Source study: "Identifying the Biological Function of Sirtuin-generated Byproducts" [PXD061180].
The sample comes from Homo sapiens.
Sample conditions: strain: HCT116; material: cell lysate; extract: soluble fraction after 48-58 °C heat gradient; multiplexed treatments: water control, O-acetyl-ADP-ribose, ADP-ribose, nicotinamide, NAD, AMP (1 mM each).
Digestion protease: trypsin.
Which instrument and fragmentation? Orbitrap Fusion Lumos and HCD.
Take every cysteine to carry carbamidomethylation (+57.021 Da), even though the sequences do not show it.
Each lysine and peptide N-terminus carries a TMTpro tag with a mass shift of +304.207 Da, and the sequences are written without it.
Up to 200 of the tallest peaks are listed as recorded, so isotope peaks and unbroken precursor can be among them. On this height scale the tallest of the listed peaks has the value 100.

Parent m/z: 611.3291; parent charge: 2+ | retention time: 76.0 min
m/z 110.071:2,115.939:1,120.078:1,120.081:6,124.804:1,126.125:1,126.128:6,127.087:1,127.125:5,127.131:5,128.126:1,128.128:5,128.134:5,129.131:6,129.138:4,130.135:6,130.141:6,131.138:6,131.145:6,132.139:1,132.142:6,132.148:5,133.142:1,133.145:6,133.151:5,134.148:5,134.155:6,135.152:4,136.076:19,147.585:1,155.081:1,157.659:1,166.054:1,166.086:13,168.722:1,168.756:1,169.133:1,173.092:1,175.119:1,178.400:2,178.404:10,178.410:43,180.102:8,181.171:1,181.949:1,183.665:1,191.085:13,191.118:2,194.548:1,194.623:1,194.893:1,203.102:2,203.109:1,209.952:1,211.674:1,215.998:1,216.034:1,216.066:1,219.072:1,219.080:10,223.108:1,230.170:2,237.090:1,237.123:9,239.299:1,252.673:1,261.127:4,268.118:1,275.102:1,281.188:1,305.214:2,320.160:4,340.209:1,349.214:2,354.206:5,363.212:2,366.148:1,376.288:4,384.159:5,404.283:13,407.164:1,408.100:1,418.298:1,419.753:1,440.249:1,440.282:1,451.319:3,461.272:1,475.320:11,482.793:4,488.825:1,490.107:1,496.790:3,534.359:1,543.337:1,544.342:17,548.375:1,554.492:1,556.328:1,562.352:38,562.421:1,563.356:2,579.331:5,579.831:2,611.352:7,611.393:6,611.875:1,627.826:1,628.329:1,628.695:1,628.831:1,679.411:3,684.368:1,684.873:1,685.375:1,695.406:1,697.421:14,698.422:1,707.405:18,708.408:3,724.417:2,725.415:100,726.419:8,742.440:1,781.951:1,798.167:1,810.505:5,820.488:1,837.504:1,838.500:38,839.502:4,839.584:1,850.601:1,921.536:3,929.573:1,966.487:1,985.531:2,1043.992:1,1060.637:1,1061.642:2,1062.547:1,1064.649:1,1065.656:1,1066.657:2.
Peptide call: VASYIM[+15.9949]AF
Certainty: 99%
Molecular formula: C51[13C]7H89N9[15N]2O15S; Calculated monoisotopic mass: 1220.6436 Da; Error: +0.0 ppm; Cleavages seen: 7 of 7; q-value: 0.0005; Cleavage: one end was not made by the enzyme; Order not shown by the fragments: none
Explained peaks: [(120.081, "immonium F"), (126.125, "reporter"), (126.128, "reporter"), (127.125, "reporter"), (127.131, "reporter"), (128.126, "reporter"), (128.128, "reporter"), (128.134, "reporter"), (129.131, "reporter"), (129.138, "reporter"), (130.135, "reporter"), (130.141, "reporter"), (131.138, "reporter"), (131.145, "reporter"), (132.139, "reporter"), (132.142, "reporter"), (132.148, "reporter"), (133.142, "reporter"), (133.145, "reporter"), (133.151, "reporter"), (134.148, "reporter"), (134.155, "reporter"), (135.152, "reporter"), (136.076, "immonium Y"), (166.086, "y1"), (191.085, "int(M[+15.9949]A-28)"), (219.080, "int(M[+15.9949]A)"), (237.123, "y2"), (261.127, "int(IM[+15.9949])"), (305.214, "whole tag"), (320.160, "y3-64"), (366.148, "y3-18"), (376.288, "a1"), (384.159, "y3"), (404.283, "b1"), (475.320, "b2"), (534.359, "a3"), (544.342, "b3-18"), (562.352, "b3"), (563.356, "b3 isotope"), (579.331, "p-64(2+)"), (579.831, "p-64(2+) isotope"), (697.421, "a4"), (698.422, "a4 isotope"), (707.405, "b4-18"), (708.408, "b4-18 isotope"), (725.415, "b4"), (726.419, "b4 isotope"), (810.505, "a5"), (820.488, "b5-18"), (838.500, "b5"), (839.502, "b5 isotope"), (921.536, "b6-64"), (985.531, "b6")]